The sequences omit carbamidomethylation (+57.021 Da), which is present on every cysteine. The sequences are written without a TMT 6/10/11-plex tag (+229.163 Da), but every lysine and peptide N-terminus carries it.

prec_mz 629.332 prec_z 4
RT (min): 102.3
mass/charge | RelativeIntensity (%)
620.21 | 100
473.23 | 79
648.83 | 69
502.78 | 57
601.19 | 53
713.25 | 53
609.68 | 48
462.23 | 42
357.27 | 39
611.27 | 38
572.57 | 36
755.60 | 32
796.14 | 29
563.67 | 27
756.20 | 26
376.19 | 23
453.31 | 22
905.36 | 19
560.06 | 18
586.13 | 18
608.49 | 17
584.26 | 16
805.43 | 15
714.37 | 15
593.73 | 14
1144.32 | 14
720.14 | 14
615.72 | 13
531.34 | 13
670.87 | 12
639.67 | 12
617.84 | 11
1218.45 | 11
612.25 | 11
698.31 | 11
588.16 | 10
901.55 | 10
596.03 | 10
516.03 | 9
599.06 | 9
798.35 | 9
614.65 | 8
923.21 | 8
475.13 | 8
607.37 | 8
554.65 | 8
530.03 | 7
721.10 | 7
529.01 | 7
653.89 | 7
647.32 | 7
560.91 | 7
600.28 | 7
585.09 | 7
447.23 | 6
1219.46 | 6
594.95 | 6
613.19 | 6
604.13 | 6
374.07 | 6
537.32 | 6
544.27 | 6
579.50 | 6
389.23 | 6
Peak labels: 713.25 [y6] | 357.27 [y6²⁺] | 462.23 [y8²⁺] | 648.83 [y11²⁺] | 698.31 [y12²⁺] | 756.20 [y13²⁺] | 805.43 [y14²⁺] | 607.37 [b3] | 905.36 [b6] | 502.78 [b7²⁺] | 1218.45 [b9] | 901.55 [b14²⁺] | 714.37 [y6 M+1] | 1219.46 [b9 M+1]
Top hit: DDFLGQVDVPLYPLPTENPR - confident
PTMs: only the fixed ones | Molecular formula: C112[13C]4H177N26[15N]O35 | Calculated monoisotopic mass: 2513.3005 Da | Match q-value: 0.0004 | Source protein: E3 ubiquitin-protein ligase NEDD4 (Nedd4, P46935) | Taxon: Mus musculus | Precursor neutral mass: 2513.299 Da | Order taken from the database: D1-F3, L4-Q6, P10-Y12, P13-L14, P15-R20

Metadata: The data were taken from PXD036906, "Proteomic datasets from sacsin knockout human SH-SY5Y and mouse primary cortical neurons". Species sampled: Mus musculus. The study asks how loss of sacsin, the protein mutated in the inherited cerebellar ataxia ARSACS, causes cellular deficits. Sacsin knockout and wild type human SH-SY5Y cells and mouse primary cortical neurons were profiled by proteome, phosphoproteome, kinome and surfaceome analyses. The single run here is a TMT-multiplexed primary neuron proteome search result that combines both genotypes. The digestion used trypsin. The fragmentation method was CID. Fragment tolerance: 0.5 m/z.